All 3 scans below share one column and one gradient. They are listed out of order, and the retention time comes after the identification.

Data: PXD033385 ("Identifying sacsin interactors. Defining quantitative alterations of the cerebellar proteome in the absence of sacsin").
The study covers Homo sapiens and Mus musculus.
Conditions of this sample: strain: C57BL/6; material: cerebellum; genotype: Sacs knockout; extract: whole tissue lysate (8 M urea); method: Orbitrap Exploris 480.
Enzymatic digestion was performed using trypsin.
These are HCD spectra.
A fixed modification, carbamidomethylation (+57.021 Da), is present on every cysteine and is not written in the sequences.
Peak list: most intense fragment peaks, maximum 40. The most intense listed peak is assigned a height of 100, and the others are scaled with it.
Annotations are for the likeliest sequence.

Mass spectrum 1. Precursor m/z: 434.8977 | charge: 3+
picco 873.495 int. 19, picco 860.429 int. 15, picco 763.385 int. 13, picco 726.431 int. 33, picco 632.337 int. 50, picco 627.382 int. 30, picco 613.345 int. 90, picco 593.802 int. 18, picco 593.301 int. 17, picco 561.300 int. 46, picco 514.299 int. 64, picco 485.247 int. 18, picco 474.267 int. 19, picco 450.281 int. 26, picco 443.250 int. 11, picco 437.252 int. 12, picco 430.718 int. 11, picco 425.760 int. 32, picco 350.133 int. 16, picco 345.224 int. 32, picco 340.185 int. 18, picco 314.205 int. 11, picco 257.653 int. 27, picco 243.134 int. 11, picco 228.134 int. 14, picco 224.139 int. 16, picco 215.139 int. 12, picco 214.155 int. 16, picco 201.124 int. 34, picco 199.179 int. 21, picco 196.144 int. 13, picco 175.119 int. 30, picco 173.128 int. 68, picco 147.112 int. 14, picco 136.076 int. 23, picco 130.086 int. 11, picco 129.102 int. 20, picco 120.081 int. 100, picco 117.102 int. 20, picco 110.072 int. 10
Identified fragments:
a2	173.13
y6	632.34
y5	561.30
b2	201.12
y3	345.22
y1	175.12
y4	474.27
IEP internal	340.19
y8	860.43
y8++	430.72
b3	314.21
b4	443.25
Ranking:
#1 TVIEPMASEGLR: fairly high, 90%
Eluted at 39.3 min

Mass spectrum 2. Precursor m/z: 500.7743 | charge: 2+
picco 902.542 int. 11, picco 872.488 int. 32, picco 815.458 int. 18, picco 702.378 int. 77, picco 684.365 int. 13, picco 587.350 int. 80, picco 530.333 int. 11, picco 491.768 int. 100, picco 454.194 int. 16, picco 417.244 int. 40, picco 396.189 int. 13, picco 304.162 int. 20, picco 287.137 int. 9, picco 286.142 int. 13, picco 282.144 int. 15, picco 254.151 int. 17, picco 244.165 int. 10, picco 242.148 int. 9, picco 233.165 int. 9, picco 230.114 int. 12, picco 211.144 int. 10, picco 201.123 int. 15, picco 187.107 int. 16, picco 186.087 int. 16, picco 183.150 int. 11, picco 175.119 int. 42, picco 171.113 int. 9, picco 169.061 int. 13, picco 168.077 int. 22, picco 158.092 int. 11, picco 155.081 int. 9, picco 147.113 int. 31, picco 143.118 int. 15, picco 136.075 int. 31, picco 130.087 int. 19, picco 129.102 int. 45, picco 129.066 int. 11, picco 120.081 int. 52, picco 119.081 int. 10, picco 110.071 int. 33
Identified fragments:
p-H2O++	491.77
y5	587.35
y6	702.38
y1	175.12
y3	417.24
y8	872.49
b2-H2O	168.08
y2	304.16
y7	815.46
b5-NH3	454.19
b2	186.09
GL-CO internal	143.12
b3-NH3	282.14
b2-NH3	169.06
b4-H2O	396.19
GLD internal	286.14
y6-H2O	684.37
a2	158.09
y4	530.33
GL internal	171.11
y2-NH3	287.14
Ranking:
#1 QGLDGLLER: high, 99%
Eluted at 67.2 min

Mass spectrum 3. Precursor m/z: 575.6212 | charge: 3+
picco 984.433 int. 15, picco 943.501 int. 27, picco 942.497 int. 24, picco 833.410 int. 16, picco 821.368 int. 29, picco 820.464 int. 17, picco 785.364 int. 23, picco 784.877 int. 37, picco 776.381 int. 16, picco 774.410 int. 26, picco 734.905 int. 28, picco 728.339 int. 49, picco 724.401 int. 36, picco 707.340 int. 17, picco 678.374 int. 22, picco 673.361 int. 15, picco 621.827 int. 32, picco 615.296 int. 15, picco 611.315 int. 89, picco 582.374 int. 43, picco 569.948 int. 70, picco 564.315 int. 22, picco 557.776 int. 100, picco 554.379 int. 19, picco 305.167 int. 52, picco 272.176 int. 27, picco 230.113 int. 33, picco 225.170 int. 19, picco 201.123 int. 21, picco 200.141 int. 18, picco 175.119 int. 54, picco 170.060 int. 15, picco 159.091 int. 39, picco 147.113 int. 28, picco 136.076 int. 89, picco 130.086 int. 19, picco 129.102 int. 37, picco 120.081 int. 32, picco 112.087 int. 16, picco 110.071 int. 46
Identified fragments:
y8++	557.78
imm Y	136.08
b5	611.32
p-NH3+++	569.95
y1	175.12
y4++	305.17
y11++	728.34
y12++	784.88
b6	724.40
imm F	120.08
y6-NH3	821.37
imm R-NH3	112.09
y7-NH3	984.43
y9++	615.30
Ranking:
#1 RLPEN(+0.98)LYNDRMFR: high, 99%
Eluted at 45.8 min